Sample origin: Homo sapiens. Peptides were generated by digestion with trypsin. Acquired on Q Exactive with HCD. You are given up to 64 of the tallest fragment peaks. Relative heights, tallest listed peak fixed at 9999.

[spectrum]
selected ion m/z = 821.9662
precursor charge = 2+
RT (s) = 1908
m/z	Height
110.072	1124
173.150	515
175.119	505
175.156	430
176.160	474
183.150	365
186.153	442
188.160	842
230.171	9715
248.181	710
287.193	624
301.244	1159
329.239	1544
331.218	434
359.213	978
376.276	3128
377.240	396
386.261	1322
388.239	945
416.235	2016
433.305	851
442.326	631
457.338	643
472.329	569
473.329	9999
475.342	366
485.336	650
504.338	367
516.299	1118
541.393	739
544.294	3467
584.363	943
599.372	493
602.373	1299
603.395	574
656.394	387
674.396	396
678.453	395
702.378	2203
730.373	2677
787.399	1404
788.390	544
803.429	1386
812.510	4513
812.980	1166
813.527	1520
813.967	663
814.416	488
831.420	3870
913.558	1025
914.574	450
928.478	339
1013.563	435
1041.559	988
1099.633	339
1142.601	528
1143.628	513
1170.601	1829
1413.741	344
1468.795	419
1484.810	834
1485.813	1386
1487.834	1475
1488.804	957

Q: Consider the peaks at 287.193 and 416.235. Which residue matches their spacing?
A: The spacing comes out at 129.042. That corresponds to glutamate (E), residue mass 129.043.

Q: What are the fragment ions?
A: 376.276 y1 +K(+229.16), 473.329 y2 +P, 602.373 y3 +E, 812.510 y5 +PI, 913.558 y6 +T, 1099.633 y7 +W, 287.193 b1 +(+229.16)-G, 416.235 b2 +E, 544.294 b3 +Q, 730.373 b4 +W, 831.420 b5 +T, 928.478 b6 +P, 1041.559 b7 +I, 1170.601 b8 +E, 584.363 y3-H2O, 388.239 a2, 516.299 a3, 702.378 a4, 803.429 a5, 1013.563 a7, 1142.601 a8, 230.171 cleaved tag

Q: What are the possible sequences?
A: (+229.16)-GEQWTPIEPK(+229.16)
Conf.: almost certain, 99%
Other possibilities: n/a

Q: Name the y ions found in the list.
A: y1, y2, y3, y5, y6 and y7.

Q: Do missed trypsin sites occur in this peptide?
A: No, none.